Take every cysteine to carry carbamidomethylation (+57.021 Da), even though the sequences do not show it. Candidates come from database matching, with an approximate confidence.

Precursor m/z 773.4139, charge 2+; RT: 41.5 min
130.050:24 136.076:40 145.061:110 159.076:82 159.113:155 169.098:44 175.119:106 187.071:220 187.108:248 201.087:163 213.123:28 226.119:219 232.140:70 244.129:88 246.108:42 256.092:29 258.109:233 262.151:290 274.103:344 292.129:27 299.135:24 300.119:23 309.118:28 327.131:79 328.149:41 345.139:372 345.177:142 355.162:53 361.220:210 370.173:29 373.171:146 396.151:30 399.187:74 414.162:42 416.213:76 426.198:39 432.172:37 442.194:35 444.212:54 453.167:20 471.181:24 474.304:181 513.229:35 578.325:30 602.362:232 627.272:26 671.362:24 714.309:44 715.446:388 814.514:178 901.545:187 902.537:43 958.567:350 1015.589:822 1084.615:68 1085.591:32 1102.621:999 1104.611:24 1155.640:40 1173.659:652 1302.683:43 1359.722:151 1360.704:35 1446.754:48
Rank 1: VSGEASGGSVLQLVSR
How sure: 99%
Mods: none
Chemical formula: C64H112N20O24
Calculated monoisotopic mass: 1544.8158 Da
Precursor error: -1.7 ppm
Intensity explained: 90%
Cleavages seen: 15 of 15
Species: Myxococcus xanthus
Fragment assignments:
130.050 24 n/a
136.076 40 n/a
145.061 110 internal SG
159.076 82 internal AS
159.113 155 a2
169.098 44 b2-H2O
175.119 106 y1
187.071 220 internal GE
187.108 248 b2
201.087 163 internal EA
213.123 28 n/a
226.119 219 b3-H2O
232.140 70 n/a
244.129 88 b3
246.108 42 n/a
256.092 29 internal SGE-H2O
258.109 233 internal GEA
262.151 290 y2
274.103 344 internal SGE
292.129 27 n/a
299.135 24 n/a
300.119 23 n/a
309.118 28 n/a
327.131 79 n/a
328.149 41 n/a
345.139 372 internal SGEA
345.177 142 a4
355.162 53 b4-H2O
361.220 210 y3
370.173 29 n/a
373.171 146 b4
396.151 30 n/a
399.187 74 n/a
414.162 42 n/a
416.213 76 a5
426.198 39 b5-H2O
432.172 37 n/a
442.194 35 n/a
444.212 54 b5
453.167 20 n/a
471.181 24 n/a
474.304 181 y4
513.229 35 b6-H2O
578.325 30 y12-H2O 2+
602.362 232 y5
627.272 26 b8-H2O
671.362 24 y14-H2O 2+
714.309 44 b9-H2O
715.446 388 y6
814.514 178 y7
901.545 187 y8
902.537 43 n/a
958.567 350 y9
1015.589 822 y10
1084.615 68 y11-H2O
1085.591 32 y11-NH3
1102.621 999 y11
1104.611 24 n/a
1155.640 40 y12-H2O
1173.659 652 y12
1302.683 43 n/a
1359.722 151 y14
1360.704 35 n/a
1446.754 48 y15

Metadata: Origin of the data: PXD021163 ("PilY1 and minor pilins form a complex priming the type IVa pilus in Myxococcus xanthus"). Organism of origin: Myxococcus xanthus DK 1622. Recorded for this sample: strain: DK1622 derivative. The proteins had been digested by trypsin. Measurements were performed with Q Exactive as the instrument.